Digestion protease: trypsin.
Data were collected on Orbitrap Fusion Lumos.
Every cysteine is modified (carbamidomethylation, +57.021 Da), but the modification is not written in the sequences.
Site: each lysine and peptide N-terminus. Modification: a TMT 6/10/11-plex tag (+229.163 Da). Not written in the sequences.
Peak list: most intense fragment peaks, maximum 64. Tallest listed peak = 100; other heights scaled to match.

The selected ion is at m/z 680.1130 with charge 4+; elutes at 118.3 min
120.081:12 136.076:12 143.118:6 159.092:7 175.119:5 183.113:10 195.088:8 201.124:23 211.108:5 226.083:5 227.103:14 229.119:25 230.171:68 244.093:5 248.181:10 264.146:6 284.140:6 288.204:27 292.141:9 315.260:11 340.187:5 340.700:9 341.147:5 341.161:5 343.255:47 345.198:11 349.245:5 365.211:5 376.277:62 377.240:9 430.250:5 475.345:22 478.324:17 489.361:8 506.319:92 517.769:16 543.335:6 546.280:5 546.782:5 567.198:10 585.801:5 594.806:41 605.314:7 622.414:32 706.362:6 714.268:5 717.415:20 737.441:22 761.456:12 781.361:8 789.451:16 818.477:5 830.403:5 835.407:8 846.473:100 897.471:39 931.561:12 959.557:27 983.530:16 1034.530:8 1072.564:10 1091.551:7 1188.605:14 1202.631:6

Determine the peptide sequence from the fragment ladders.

Neutral precursor mass: 2716.423 Da, from m/z 680.1130 at charge 4+.

The y ladder begins at 19.018 (water plus a proton) and is read from the C-terminus:
y1 376.277: +357.259 = K(+229.16)
y2 475.345: +99.068 = V
y3 622.414: +147.069 = F
y4 737.441: +115.027 = D
y5 897.471: +160.030 = C(+57.02)
y6 1034.530: +137.059 = H
y7 1091.551: +57.021 = G
y8 1188.605: +97.054 = P
MH+ minus the last y ion: 1528.83 = an unread stretch

We read the b series from the N-terminus, starting from a proton (1.007):
b1 343.255: +342.248 = L/I with the terminal +229.16
b2 506.319: +163.064 = Y
b4 789.451: +283.132 = perhaps P + W (order unknown)
b5 846.473: +57.022 = G
b6 959.557: +113.084 = L/I

From b 959.557, y 1188.605 and the neutral mass: 570.28 = an unread stretch

So far the sequence reads LY[283.132]GL[570.28]PGHCDFVK, with masses in place of the unread parts. L = Leu or Ile.

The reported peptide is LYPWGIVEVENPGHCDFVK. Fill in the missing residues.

283.132 = PW (calculated 283.132)
570.28 = VEVEN (calculated 570.265)
The whole peptide comes to 2716.409 Da, against 2716.423 measured.

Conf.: 0.99
Interpreted peaks:
* 376.277 = y1
* 475.345 = y2
* 622.414 = y3
* 737.441 = y4
* 897.471 = y5
* 1034.530 = y6
* 517.769 = y6(2+)
* 1091.551 = y7
* 546.280 = y7(2+)
* 1188.605 = y8
* 594.806 = y8(2+)
* 830.403 = y12(2+)
* 343.255 = b1
* 506.319 = b2
* 789.451 = b4
* 846.473 = b5
* 959.557 = b6
* 585.801 = y8-H2O(2+)
* 315.260 = a1
* 478.324 = a2
* 761.456 = a4
* 818.477 = a5
* 931.561 = a6
* 195.088 = GH internal
* 201.124 = VE-CO internal
* 211.108 = VE-H2O internal
* 226.083 = EN-H2O internal
* 229.119 = VE internal
* 244.093 = EN internal
* 284.140 = PW internal
* 292.141 = PGH internal
* 341.147 = ENP internal
* 341.161 = PWG internal
* 567.198 = PGHCD internal
* 714.268 = PGHCDF internal
* 120.081 = imm(F)
* 136.076 = imm(Y)
* 159.092 = imm(W)
* 230.171 = intact tag
* 546.782 = y7(2+)+i